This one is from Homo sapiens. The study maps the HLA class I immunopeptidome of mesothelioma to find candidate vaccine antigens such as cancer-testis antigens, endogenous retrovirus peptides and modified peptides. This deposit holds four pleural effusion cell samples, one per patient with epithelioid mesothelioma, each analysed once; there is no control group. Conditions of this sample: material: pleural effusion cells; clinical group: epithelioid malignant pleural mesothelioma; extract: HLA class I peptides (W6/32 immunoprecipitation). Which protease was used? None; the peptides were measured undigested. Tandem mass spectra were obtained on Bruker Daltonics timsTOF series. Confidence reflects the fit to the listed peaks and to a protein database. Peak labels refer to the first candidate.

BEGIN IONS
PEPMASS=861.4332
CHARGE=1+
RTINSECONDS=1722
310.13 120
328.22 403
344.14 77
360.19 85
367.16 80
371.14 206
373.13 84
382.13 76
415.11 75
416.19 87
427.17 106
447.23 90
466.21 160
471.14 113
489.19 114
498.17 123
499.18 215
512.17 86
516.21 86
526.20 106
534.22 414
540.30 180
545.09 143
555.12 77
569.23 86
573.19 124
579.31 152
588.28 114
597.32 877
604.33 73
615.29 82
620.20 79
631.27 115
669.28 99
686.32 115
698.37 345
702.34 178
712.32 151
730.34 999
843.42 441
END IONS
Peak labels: 328.22 [y3 +PVL]; 540.30 [y5 +PD]; 597.32 [y6 +G]; 698.37 [y7 +T]; 534.22 [b5]; 631.27 [b6 +P]; 730.34 [b7 +V]; 579.31 [y6-H2O]; 516.21 [b5-H2O]; 712.32 [b7-H2O]; 702.34 [a7]; 843.42 [prec-H2O]; 367.16 [GPDP internal]
Interpretation: YTGPDPVL, 99%
PTMs: none; Elemental formula: C40H60N8O13; Calculated mass: 860.4280 Da; Error: -2.4 ppm; Matched intensity: 60%; Protein match: Cadherin-11 (CDH11, P55287); Taxon: Homo sapiens; Order not fixed by the main ion series: P4-D5